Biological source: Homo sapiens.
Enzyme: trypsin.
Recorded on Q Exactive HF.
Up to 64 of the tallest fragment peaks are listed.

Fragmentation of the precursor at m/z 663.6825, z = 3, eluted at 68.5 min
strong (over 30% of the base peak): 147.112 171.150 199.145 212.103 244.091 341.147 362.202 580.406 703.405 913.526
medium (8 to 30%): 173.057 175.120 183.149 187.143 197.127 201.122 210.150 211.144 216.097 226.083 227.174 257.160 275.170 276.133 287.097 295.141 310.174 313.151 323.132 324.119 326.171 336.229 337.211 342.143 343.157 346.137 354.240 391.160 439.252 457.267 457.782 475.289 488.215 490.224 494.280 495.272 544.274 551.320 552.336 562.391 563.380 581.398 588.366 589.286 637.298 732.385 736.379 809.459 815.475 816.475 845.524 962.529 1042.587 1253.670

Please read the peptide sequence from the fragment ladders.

Taking the precursor at m/z 663.6825 with its charge of 3+, we get a neutral mass of 1988.026 Da.

y ladder (C-terminus first), start = water + proton (19.018):
y1 147.112: +128.094 = K
y2 275.170: +128.058 = Q
y3 362.202: +87.032 = S
y4 475.289: +113.087 = L/I
y5 588.366: +113.077 = L/I
y6 703.405: +115.039 = D
y7 816.475: +113.070 = L/I
y8 913.526: +97.051 = P
y9 1042.587: +129.061 = E
y11 1253.670: +211.083 = maybe N + P; order not shown
Final y -> MH+: 735.36 = an unassigned stretch

The b ions, taken from the N-terminus, build up from a proton (1.007):
b2 199.145: +198.138 = tentatively V + V
b 589.286: +390.141 = an unassigned stretch

Between the cleavages of b 589.286 and y 1253.670, by the precursor mass: 147.08 = F

Reading, N- to C-terminus: <198.138><390.141>F<211.083>EPLDLLSQK (unresolved stretches are given as masses). Read L as L or I.

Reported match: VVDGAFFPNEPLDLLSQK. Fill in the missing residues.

VV accounts for the 198.138 gap (calc. 198.137).
DGAF accounts for the 390.141 gap (calc. 390.154).
PN accounts for the 211.083 gap (calc. 211.096).
Whole peptide: calculated 1988.025 Da, measured 1988.026.

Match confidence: confident
Explained peaks: 147.112 (y1) | 171.150 (a2) | 199.145 (b2) | 244.091 (internal-DGA) | 257.160 (y2-H2O) | 275.170 (y2) | 276.133 (internal-GAF) | 323.132 (internal-PNE-H2O) | 326.171 (internal-PLD) | 341.147 (internal-PNE) | 343.157 (internal-VDGA) | 362.202 (y3) | 391.160 (internal-DGAF) | 439.252 (internal-PLDL) | 457.267 (y8^2+) | 475.289 (y4) | 488.215 (internal-FPNE) | 552.336 (internal-PLDLL) | 588.366 (y5) | 589.286 (b6) | 703.405 (y6) | 736.379 (b7) | 816.475 (y7) | 913.526 (y8) | 1042.587 (y9) | 1253.670 (y11)